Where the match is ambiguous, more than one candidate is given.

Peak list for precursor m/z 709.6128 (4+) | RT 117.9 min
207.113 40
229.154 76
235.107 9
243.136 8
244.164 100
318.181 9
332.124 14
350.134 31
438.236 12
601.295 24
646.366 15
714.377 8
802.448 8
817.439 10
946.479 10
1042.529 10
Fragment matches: y_2 +PK (244.164), b_2 +FS (235.107), b_3 +D (350.134), b_3-18 (332.124), a_2 (207.113), internal EL (243.136)
Proposed sequence: FSDVAGAEEEKQELIEVVDFLKDPK
Posterior probability: 0.60
Could also be: -
Observed mass: 2834.422 Da

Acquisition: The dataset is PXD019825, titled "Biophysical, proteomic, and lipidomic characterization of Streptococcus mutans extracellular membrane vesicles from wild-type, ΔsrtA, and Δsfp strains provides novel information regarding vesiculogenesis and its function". This sample is of Streptococcus mutans serotype C origin. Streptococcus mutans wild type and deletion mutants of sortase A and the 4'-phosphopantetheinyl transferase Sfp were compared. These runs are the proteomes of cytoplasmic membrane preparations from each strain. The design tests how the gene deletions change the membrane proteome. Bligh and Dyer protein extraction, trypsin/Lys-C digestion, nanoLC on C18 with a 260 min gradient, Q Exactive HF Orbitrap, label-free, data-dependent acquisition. The sample: material: cytoplasmic membrane; medium: Terleckyj defined medium; genotype: sfp deletion. The enzyme used for digestion was trypsin. Acquired on Q Exactive HF.